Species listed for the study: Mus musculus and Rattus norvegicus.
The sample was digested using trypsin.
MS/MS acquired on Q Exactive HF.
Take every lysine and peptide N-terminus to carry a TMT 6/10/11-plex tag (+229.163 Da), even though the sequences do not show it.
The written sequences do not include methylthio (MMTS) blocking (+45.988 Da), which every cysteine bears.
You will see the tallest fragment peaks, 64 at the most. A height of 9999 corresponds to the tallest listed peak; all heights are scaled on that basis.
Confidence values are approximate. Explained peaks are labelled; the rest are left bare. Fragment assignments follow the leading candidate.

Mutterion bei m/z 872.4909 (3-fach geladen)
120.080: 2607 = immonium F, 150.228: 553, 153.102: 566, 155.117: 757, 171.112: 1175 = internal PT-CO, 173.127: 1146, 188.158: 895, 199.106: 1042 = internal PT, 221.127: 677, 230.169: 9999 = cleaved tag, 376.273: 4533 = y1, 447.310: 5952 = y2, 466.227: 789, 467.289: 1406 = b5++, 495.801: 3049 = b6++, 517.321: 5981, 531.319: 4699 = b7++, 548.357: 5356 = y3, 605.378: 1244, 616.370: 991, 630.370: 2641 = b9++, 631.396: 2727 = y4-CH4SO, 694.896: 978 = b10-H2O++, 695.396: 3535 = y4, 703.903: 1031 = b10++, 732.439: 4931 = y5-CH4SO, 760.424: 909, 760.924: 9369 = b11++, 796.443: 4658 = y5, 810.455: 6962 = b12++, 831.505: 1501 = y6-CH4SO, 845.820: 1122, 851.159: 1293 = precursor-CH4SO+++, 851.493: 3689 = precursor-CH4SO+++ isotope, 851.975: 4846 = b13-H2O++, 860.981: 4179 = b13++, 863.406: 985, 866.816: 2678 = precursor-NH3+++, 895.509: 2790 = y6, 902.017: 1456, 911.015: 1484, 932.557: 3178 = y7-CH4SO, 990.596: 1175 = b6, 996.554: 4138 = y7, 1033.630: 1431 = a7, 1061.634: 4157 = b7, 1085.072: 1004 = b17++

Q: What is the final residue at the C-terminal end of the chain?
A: K, lysine.

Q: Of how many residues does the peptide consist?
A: 19 amino acid residues.

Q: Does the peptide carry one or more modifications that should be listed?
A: Yes: oxidation on M16.

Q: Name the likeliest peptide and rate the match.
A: TKSTGGAPTFNVTVTM(ox)TAK 99%

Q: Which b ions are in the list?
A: b5, b6, b7, b9, b10, b11, b12, b13 and b17.

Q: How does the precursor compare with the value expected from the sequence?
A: Since the calculated m/z is 872.4942, the error works out to -3.8 ppm.

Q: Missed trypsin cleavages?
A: 1, after K2.